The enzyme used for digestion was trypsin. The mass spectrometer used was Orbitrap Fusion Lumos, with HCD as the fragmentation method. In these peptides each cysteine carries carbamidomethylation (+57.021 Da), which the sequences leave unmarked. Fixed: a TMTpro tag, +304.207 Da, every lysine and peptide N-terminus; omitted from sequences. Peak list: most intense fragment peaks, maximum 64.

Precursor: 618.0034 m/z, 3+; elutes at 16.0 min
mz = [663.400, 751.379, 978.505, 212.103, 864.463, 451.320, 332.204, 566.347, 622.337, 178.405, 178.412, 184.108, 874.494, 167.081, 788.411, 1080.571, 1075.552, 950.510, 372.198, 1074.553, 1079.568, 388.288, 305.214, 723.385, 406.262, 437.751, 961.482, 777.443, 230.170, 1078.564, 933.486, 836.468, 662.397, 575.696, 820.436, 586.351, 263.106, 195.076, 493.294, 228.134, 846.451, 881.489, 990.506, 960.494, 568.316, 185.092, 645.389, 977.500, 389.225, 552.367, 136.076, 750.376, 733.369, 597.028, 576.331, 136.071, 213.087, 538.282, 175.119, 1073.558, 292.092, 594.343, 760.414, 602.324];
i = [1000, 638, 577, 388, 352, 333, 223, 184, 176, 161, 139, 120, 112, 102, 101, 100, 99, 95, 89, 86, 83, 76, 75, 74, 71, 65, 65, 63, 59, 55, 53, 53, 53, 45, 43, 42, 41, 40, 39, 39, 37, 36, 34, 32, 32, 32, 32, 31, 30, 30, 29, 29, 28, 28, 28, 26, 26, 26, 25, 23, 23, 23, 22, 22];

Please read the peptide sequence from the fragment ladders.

Precursor m/z = 618.0034, charge = 3+, neutral mass = 1850.988 Da.

y series, reading in from the C-terminus, initial value water plus a proton (19.018):
y1 451.320: +432.302 = K(+304.21)
y2 566.347: +115.027 = D
y3 663.400: +97.053 = P
y4 777.443: +114.043 = N
y5 874.494: +97.051 = P
Mass difference, last y ion to MH+: 977.50 = a gap (residues unknown)

b ladder, read from the N-terminal end, beginning with a proton (1.007):
b1 406.262: +405.255 = T with the terminal +304.21
b2 493.294: +87.032 = S
b3 622.337: +129.043 = E
b4 751.379: +129.042 = E
b5 864.463: +113.084 = L/I
b6 978.505: +114.042 = N
b7 1075.552: +97.047 = P

Peptide match TSEELNPNPDK; calc. mass 1850.987 Da. Telling L from I takes more than these masses.

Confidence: firm, 99%
Explained peaks:
663.40  y3+
751.38  b4+
978.51  b6+
212.10  internal NP
864.46  b5+
451.32  y1+
332.20  y3++
566.35  y2+
622.34  b3+
184.11  internal NP-CO
874.49  y5+
1075.55  b7+
950.51  a6+
305.21  whole tag
723.39  a4+
406.26  b1+
437.75  y5++
961.48  b6-NH3+
777.44  y4+
836.47  a5+
493.29  b2+
228.13  internal LN
846.45  b5-H2O+
960.49  b6-H2O+
185.09  internal PD-CO
645.39  y3-H2O+
389.23  y4++
733.37  b4-H2O+
213.09  internal PD
594.34  a3+
760.41  y4-NH3+